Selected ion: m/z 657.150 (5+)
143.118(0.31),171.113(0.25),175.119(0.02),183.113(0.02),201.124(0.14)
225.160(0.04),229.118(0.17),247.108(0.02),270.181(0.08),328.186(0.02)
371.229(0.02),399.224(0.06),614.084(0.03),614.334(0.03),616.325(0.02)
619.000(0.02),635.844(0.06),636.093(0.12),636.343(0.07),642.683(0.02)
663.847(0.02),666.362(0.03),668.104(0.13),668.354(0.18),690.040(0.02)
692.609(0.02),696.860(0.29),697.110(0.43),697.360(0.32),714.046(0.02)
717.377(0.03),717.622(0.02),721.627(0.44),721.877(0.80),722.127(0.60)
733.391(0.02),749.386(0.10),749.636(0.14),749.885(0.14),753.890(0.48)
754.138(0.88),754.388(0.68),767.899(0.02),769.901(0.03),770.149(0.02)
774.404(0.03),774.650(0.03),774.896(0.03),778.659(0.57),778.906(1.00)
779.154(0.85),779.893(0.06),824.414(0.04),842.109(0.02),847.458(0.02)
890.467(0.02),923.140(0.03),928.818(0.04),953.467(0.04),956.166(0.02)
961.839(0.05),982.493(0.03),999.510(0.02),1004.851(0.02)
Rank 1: AVVEVDESGTRAAAATGTIFTFRSARLNSQR
Probability: 90%
Could also be: none in contention
Intensity explained: 10%
From protein: Plasma serine protease inhibitor (SERPINA5, P05154)
Location: 351-381
Taxon: Homo sapiens
Neutral mass: 3280.714 Da
Order taken from the database: A1-V2, S8-A12, T16-Q30
Ion assignments:
a2 143.118
b2 171.113
y1 175.119
b3 270.181
a4 371.229
b4 399.224
y16^3+ 619.000
y17^3+ 642.683
y18^3+ 666.362
y19^3+ 690.040
y12-NH3^2+ 733.391
y24^3+ 847.458
y25^3+ 890.467
y26^3+ 928.818
y27^3+ 961.839
y28^3+ 1004.851

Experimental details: Organism(s): Homo sapiens. Protease: trypsin. For these spectra the fragmentation method was HCD.